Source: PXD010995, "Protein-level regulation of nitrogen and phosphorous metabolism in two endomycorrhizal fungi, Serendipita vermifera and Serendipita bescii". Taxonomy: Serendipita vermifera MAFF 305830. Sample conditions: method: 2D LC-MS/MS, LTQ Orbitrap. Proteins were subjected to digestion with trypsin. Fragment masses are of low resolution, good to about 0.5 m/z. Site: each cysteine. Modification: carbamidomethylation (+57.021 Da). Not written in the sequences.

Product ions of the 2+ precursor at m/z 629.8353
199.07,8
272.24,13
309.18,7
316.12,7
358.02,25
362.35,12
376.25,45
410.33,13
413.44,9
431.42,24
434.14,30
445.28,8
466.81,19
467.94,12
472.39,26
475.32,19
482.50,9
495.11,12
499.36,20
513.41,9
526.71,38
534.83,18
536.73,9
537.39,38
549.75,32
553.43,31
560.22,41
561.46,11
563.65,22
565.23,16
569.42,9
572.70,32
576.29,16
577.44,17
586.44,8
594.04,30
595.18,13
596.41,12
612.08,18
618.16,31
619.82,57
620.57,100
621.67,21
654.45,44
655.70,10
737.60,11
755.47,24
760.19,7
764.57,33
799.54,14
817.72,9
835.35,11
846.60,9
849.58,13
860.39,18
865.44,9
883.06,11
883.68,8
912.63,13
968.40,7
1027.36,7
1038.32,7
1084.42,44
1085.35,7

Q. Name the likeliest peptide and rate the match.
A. DFLQTTAHAVR
Conf.: 99%

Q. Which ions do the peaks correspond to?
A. 553.43: y5 | 654.45: y6 | 755.47: y7 | 883.68: y8 | 572.70: y10++ | 376.25: b3 | 968.40: b9-NH3 | 620.57: precursor-H2O++

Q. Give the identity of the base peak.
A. m/z 620.57 is due to precursor-H2O++, that is, the whole peptide after loss of water.

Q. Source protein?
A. Peptidase S8/S53 domain-containing protein (M408DRAFT_38430, A0A0C3A417), residues 104 to 114.

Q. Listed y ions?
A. y5, y6, y7, y8 and y10.